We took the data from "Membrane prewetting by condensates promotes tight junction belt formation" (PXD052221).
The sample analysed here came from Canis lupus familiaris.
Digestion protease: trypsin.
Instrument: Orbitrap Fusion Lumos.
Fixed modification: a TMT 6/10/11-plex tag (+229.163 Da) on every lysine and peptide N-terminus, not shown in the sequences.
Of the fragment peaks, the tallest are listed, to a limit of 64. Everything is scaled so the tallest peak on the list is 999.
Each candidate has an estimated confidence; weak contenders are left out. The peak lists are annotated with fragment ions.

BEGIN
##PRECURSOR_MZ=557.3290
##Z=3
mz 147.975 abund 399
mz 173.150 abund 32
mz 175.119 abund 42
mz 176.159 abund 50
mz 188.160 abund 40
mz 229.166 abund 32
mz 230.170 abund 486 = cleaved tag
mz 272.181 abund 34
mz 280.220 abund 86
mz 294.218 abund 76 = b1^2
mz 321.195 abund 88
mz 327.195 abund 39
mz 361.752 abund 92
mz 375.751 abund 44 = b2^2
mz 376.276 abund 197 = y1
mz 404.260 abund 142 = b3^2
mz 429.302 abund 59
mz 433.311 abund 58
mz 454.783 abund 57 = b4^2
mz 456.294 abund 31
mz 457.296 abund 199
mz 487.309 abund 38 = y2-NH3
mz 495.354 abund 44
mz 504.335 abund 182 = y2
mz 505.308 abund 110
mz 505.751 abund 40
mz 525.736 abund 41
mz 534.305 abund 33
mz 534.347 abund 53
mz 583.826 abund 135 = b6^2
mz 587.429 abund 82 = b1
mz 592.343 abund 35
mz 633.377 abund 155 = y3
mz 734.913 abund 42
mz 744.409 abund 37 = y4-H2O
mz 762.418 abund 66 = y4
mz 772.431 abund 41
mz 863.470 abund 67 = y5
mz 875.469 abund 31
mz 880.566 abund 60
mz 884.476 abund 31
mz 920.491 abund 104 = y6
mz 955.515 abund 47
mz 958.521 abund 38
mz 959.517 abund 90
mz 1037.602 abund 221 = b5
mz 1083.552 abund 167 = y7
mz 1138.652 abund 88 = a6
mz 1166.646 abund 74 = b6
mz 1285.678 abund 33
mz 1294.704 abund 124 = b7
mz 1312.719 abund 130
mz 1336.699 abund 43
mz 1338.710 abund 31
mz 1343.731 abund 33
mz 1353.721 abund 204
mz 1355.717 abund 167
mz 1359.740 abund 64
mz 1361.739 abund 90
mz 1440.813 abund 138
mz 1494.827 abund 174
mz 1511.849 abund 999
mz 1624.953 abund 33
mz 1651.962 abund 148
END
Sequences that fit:
1) KYGTEEQK (99%)
Backbone bonds with an ion: 7 of 7; Order not fixed by the main ion series: none